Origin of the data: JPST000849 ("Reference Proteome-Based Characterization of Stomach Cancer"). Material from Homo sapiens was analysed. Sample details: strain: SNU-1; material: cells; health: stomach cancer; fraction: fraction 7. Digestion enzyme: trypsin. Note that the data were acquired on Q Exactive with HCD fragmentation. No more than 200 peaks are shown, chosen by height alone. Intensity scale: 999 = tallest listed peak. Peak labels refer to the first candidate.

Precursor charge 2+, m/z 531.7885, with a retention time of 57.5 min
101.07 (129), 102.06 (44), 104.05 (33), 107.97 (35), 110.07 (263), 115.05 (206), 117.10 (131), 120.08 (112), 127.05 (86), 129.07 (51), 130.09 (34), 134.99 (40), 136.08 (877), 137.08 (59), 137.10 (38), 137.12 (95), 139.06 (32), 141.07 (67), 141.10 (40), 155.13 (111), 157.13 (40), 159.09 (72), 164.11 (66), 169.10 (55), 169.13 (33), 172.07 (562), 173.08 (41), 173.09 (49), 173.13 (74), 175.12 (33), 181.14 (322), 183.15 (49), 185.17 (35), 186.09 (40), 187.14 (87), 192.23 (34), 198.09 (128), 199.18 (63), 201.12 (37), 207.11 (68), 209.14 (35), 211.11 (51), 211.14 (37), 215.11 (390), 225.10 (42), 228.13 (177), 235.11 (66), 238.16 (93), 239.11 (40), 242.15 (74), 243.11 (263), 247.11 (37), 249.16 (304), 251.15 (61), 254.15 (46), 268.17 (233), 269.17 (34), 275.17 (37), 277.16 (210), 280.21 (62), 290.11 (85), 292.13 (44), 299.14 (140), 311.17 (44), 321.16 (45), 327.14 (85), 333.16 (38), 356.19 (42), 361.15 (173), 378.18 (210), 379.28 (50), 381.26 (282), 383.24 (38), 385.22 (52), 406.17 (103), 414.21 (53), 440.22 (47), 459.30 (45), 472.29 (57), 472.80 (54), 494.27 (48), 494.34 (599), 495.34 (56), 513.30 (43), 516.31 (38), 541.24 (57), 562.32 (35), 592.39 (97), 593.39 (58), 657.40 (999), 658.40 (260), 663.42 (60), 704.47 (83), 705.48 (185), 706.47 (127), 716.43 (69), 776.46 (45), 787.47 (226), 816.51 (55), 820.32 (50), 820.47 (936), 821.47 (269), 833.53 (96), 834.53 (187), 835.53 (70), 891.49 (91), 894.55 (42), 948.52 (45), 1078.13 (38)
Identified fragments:
101.07 → int GA-CO
115.05 → b2
129.07 → int GA
136.08 → imm. Y
137.08 → imm. Y 13C
164.11 → y1-NH3
172.07 → b3
173.08 → b3 13C
173.13 → int IS-CO
181.14 → y1
186.09 → int GGA
201.12 → int IS
207.11 → int AY-CO
215.11 → a4
225.10 → b4-H2O
235.11 → int AY
243.11 → b4
249.16 → int YL-CO
251.15 → y2-NH3
268.17 → y2
277.16 → int YL
292.13 → int GAY
299.14 → int YY-CO
327.14 → int YY
378.18 → a5
381.26 → y3
406.17 → b5
440.22 → int YYL
494.27 → y9-H2O^2
494.34 → y4
495.34 → y4 13C
657.40 → y5
658.40 → y5 13C
820.47 → y6
821.47 → y6 13C
948.52 → y8
Sequences that fit: {"GGGAYYLISR[+6.0201]": 0.99}
Modifications: a heavy SILAC label on R10 | Chemical formula: C42[13C]6H73N13O14 | Error: +2.2 ppm | Cleavages seen: 8 of 9 | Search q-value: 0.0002 | Order taken from the database: none